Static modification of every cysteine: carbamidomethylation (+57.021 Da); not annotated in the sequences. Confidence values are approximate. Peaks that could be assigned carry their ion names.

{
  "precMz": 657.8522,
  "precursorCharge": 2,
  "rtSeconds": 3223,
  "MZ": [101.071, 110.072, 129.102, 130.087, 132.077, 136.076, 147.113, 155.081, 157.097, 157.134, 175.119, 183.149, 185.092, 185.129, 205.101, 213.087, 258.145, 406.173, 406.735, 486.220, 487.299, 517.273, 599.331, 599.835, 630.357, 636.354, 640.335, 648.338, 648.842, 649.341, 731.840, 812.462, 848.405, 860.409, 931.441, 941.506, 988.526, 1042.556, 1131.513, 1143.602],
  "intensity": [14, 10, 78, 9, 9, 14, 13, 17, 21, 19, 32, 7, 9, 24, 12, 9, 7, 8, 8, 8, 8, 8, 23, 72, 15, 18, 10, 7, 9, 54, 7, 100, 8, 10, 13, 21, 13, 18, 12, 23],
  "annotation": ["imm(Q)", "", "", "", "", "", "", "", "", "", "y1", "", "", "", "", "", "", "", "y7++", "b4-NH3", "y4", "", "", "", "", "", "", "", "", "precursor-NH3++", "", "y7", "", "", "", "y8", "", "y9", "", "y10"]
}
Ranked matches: {"[Carbamyl]-KTTEPVEQAIR": "favoured, 70%", "K[Carbamyl]TTEPVEQAIR": "outside chance, 15%"}
The peaks do not settle the modification site.
Source protein: Uncharacterized protein (NEMVEDRAFT_v1g189485, A7SG65); Species: Nematostella vectensis; Precursor neutral mass: 1313.690 Da

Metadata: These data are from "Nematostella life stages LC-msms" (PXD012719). Taxon: Nematostella vectensis. The digest was prepared with trypsin. Recorded with HCD fragmentation (instrument: Q Exactive).